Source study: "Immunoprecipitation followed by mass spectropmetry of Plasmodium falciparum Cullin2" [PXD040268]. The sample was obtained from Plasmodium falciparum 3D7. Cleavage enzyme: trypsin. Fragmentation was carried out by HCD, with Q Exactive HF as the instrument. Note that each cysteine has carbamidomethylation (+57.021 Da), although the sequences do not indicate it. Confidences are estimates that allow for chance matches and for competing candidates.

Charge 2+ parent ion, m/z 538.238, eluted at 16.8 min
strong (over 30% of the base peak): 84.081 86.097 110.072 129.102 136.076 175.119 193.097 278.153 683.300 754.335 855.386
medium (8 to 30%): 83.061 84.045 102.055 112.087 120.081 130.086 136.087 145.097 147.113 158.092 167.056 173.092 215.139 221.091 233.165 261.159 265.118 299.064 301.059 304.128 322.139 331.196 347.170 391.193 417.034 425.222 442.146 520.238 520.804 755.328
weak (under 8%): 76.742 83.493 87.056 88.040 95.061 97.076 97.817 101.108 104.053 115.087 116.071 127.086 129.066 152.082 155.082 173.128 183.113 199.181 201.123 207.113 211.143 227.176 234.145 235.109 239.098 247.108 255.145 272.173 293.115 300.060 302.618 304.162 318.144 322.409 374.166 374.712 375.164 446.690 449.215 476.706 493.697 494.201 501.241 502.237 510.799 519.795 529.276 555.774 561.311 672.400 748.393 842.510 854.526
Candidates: {"GYTAYESER": "99%"}
Chemical formula: C46H66N12O18; Calculated monoisotopic mass: 1074.4618 Da; Bonds covered: 7 of 8; Organism: Plasmodium falciparum
Fragment ions: Imm-Y at 136.076; a2 at 193.097; y5 at 683.300; y1 at 175.119; y7 at 855.386; y6 at 754.335; y4 at 520.238; y3 at 391.193; b2 at 221.091; b3-H2O at 304.128; Imm-E-H2O at 84.045; y1-NH3 at 158.092; Imm-E at 102.055; b3 at 322.139; Imm-R-NH3 at 112.087; y3-NH3 at 374.166; b4-H2O at 375.164; y2 at 304.162